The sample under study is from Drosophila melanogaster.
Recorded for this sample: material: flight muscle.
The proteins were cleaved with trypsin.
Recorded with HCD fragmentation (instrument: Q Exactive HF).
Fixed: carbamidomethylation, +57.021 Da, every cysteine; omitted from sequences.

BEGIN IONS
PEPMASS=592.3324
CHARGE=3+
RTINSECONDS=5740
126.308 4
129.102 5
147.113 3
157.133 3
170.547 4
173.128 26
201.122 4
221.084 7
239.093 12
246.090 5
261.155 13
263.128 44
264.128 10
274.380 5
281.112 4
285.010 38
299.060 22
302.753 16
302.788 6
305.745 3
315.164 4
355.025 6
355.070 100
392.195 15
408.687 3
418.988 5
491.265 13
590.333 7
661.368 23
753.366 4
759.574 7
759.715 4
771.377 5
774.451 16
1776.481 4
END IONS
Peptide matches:
- TVNMLETIVLAVVMNK (secure)
Elemental formula: C78H139N19O23S2
Calculated monoisotopic mass: 1773.9733 Da
Mass error: +1.2 ppm
Backbone bonds with an ion: 9 of 15
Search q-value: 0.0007
Protein match: Large ribosomal subunit protein bL9m (mRpL9, Q9VF89)
Location: 134-149
Precursor neutral mass: 1773.975 Da
Residues the ladder does not order: T1-V2, M4-V9
Fragment ions: 129.102 = y1-18 | 147.113 = y1 | 173.128 = a2 | 201.122 = b2 | 261.155 = y2 | 315.164 = b3 | 392.195 = y3 | 491.265 = y4 | 590.333 = y5 | 661.368 = y6 | 774.451 = y7